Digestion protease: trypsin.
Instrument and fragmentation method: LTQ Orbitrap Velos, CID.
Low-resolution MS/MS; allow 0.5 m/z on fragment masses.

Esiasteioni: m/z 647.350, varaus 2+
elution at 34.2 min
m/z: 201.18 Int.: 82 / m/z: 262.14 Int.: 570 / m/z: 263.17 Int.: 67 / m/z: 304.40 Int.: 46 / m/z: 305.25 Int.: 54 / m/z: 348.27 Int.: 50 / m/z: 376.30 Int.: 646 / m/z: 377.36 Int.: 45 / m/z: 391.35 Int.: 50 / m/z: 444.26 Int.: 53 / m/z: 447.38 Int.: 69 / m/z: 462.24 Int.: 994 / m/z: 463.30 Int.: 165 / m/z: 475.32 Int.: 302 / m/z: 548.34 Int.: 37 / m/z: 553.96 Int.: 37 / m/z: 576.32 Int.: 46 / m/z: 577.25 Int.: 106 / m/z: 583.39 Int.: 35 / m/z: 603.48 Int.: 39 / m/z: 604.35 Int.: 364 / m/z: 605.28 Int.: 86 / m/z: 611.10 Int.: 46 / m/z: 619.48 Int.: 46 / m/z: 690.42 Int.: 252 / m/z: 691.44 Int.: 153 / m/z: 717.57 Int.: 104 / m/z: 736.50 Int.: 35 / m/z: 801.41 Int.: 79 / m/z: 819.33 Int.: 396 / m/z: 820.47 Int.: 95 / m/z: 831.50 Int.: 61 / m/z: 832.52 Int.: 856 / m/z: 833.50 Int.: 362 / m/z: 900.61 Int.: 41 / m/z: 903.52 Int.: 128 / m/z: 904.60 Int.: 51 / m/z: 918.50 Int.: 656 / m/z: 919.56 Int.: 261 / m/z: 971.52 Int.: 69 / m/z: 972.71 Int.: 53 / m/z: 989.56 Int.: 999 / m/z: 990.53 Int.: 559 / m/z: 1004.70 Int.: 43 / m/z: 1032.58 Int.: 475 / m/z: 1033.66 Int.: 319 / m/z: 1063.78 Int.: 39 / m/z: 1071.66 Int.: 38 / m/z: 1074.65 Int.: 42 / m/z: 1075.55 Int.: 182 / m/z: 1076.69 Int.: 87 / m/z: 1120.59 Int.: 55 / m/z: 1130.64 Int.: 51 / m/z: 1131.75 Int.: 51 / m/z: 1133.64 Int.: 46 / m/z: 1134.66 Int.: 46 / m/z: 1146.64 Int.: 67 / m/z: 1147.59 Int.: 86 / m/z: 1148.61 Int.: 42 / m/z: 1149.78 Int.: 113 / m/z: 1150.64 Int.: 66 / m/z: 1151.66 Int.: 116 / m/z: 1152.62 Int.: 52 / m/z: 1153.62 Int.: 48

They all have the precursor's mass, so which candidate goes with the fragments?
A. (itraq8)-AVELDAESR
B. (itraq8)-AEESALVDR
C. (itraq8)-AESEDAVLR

Candidate A. Count the b and y ions that match: 14 for A, 3 for B and 2 for C.

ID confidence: 0.99
Labelled peaks: {"y2": 262.14, "a1": 348.27, "b1": 376.30, "b1 iso1": 377.36, "y3": 391.35, "y4-H2O": 444.26, "a2": 447.38, "y4": 462.24, "y4 iso1": 463.30, "b2": 475.32, "a3": 576.32, "y5": 577.25, "b3": 604.35, "b3 iso1": 605.28, "y6": 690.42, "b4": 717.57, "y7-H2O": 801.41, "y7": 819.33, "y7 iso1": 820.47, "b5": 832.52, "b5 iso1": 833.50, "b6": 903.52, "b6 iso1": 904.60, "y8": 918.50, "y8 iso1": 919.56, "b7": 1032.58, "b7 iso1": 1033.66}